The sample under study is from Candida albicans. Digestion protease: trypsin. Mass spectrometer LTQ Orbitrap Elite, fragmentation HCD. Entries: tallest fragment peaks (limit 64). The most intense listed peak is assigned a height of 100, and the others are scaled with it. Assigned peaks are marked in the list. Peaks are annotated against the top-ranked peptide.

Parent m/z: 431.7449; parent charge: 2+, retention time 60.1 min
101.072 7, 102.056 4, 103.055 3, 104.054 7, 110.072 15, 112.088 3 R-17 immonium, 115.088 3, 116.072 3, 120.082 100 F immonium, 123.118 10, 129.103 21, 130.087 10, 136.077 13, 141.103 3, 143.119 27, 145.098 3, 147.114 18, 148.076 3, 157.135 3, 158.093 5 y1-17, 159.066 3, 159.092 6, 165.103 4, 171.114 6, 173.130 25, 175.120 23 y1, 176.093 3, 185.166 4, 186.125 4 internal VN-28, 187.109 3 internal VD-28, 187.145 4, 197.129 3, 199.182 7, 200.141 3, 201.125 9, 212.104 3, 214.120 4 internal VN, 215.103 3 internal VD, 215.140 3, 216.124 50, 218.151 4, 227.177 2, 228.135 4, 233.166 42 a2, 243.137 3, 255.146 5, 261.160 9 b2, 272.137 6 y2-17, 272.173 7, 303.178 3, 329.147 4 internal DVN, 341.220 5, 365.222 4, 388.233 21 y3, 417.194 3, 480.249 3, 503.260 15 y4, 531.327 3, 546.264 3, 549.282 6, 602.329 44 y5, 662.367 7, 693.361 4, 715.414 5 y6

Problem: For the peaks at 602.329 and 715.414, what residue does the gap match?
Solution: With a residue mass of 113.084, leucine or isoleucine (L/I) matches the gap of 113.085.

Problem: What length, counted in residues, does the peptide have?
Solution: Length: 7 residues.

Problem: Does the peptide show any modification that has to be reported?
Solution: No modifications to list.

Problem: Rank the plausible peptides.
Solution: FIVDVNR
Certainty: near certain

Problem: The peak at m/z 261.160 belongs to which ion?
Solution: Ion b2 is the peak at m/z 261.160: the first 2 residues (FI), charge 1+.

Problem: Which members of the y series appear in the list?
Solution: y1, y3, y4, y5 and y6.